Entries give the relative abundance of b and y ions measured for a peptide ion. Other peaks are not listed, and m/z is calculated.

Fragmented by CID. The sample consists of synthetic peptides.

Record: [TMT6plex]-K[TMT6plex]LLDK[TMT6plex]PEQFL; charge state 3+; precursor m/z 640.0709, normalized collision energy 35
279.1703:20 [y2+]
294.2177:90 [b1++]
350.7597:130 [b2++]
407.2289:200 [y3+]
464.8152:999 [b4++]
536.2715:10 [y4+]
587.4281:589 [b1+]
609.8502:20 [y8++]
633.3243:60 [y5+]
643.4442:50 [b5++]
691.9706:20 [b6++]
700.5121:30 [b2+]
756.4918:200 [b7++]
813.5963:20 [b3+]
820.5211:280 [b8++]
894.0554:40 [b9++]
928.6232:200 [b4+]
990.5822:380 [y6+]
1105.6091:70 [y7+]
1218.6931:30 [y8+]
1331.7772:20 [y9+]

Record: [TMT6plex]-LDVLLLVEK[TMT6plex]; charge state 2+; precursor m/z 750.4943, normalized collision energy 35
343.2543:233 [b1+]
359.2390:55 [y4++]
376.2757:616 [y1+]
458.2812:999 [b2+]
472.3231:55 [y6++]
505.3183:150 [y2+]
521.8573:137 [y7++]
557.3496:301 [b3+]
579.3708:68 [y8++]
604.3867:547 [y3+]
670.4337:588 [b4+]
717.4708:931 [y4+]
783.5178:575 [b5+]
830.5549:506 [y5+]
896.6018:534 [b6+]
943.6389:424 [y6+]
995.6702:301 [b7+]
1042.7074:479 [y7+]
1124.7128:301 [b8+]
1157.7343:287 [y8+]

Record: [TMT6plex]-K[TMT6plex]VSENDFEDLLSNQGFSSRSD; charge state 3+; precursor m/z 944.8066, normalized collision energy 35
451.7892:30 [b4++]
464.2100:20 [y4+]
508.8107:30 [b5++]
551.2420:50 [y5+]
566.3242:420 [b6++]
587.4281:20 [b1+]
639.8583:70 [b7++]
686.4965:10 [b2+]
698.3104:30 [y6+]
704.3796:150 [b8++]
713.3339:10 [y13++]
755.3318:130 [y7+]
761.8931:999 [b9++]
818.4351:490 [b10++]
874.9772:140 [b11++]
883.3904:40 [y8+]
902.5712:20 [b4+]
918.4932:40 [b12++]
975.5146:70 [b13++]
997.4333:90 [y9+]
1016.6141:10 [b5+]
1030.4456:20 [y18++]
1039.5439:60 [b14++]
1068.0547:30 [b15++]
1084.4653:310 [y10+]
1131.6410:30 [b6+]
1141.5889:70 [b16++]
1185.1049:20 [b17++]
1197.5494:130 [y11+]
1228.6210:10 [b18++]
1278.7095:10 [b7+]
1310.6335:100 [y12+]
1407.7521:20 [b8+]
1425.6605:40 [y13+]
1522.7789:20 [b9+]
1554.7030:10 [y14+]
1635.8630:10 [b10+]
1701.7715:40 [y15+]

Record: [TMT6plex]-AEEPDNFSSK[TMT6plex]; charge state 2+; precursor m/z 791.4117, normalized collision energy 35
301.2073:90 [b1+]
376.2757:70 [y1+]
430.2499:330 [b2+]
463.3078:90 [y2+]
512.2690:10 [y7++]
550.3398:170 [y3+]
559.2925:609 [b3+]
656.3453:40 [b4+]
697.4082:120 [y4+]
771.3722:699 [b5+]
811.4511:719 [y5+]
885.4152:90 [b6+]
926.4781:50 [y6+]
1023.5308:999 [y7+]
1032.4835:90 [b7+]
1119.5156:60 [b8+]
1152.5735:160 [y8+]
1206.5476:50 [b9+]
1281.6160:140 [y9+]

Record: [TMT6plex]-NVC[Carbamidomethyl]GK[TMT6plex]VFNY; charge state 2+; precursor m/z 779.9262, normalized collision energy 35
344.2131:150 [b1+]
443.1925:100 [y3+]
509.2994:150 [b5++]
558.7891:210 [y7++]
603.3122:60 [b3+]
608.3233:10 [y8++]
632.3679:410 [b7++]
660.3337:10 [b4+]
689.3893:999 [b8++]
899.5188:10 [y5+]
956.5403:90 [y6+]
1017.5916:30 [b5+]
1116.6599:170 [b6+]
1215.6394:70 [y8+]
1263.7284:10 [b7+]

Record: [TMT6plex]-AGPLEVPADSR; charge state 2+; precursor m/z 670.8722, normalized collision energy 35
262.1510:999 [y2+]
273.1375:57 [y5++]
301.2073:113 [b1+]
358.2288:94 [b2+]
545.2678:94 [y5+]
568.3656:75 [b4+]
644.3362:189 [y6+]
697.4082:302 [b5+]
773.3788:19 [y7+]
796.4766:264 [b6+]
964.5665:19 [b8+]
983.5156:57 [y9+]
1040.5371:57 [y10+]
1079.5934:452 [b9+]

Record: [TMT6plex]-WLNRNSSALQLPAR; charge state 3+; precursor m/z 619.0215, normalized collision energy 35
175.1190:20 [y1+]
228.6501:20 [y4++]
343.2088:200 [y3+]
349.2214:10 [y6++]
400.2425:140 [b4++]
416.2495:100 [b1+]
456.2929:200 [y4+]
457.2639:110 [b5++]
471.7720:40 [y9++]
500.7799:150 [b6++]
528.7935:30 [y10++]
529.3336:200 [b2+]
544.2960:120 [b7++]
579.8145:200 [b8++]
584.3515:330 [y5+]
606.8440:170 [y11++]
636.3565:220 [b9++]
643.3765:90 [b3+]
663.8655:100 [y12++]
697.4355:230 [y6+]
700.3858:999 [b10++]
720.4075:220 [y13++]
756.9279:719 [b11++]
768.4727:150 [y7+]
799.4776:20 [b4+]
805.4542:160 [b12++]
840.9728:380 [b13++]
855.5047:110 [y8+]
942.5367:90 [y9+]
1056.5796:100 [y10+]
1271.7058:10 [b9+]
1399.7644:20 [b10+]

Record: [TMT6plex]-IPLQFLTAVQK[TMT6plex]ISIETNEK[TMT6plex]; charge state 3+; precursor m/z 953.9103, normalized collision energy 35
343.2543:90 [b1+]
376.2757:50 [y1+]
505.3183:10 [y2+]
619.3613:10 [y3+]
681.4497:30 [b4+]
720.4089:50 [y4+]
760.4584:30 [y9++]
824.4877:40 [y10++]
828.5181:30 [b5+]
849.4515:130 [y5+]
874.0219:50 [y11++]
906.0816:80 [b12++]
909.5405:60 [y12++]
941.6022:20 [b6+]
960.0643:10 [y13++]
962.5356:30 [y6+]
1006.1396:20 [b14++]
1016.6063:40 [y14++]
1042.6498:10 [b7+]
1049.5676:100 [y7+]
1070.6609:60 [b15++]
1090.1405:50 [y15++]
1113.6869:10 [b8+]
1121.1848:10 [b16++]
1154.1698:40 [y16++]
1162.6517:50 [y8+]
1178.2062:10 [b17++]
1210.7119:20 [y17++]
1212.7554:20 [b9+]
1242.7275:40 [b18++]
1259.2383:999 [y18++]
1340.8140:10 [b10+]
1519.9095:10 [y9+]
1647.9681:20 [y10+]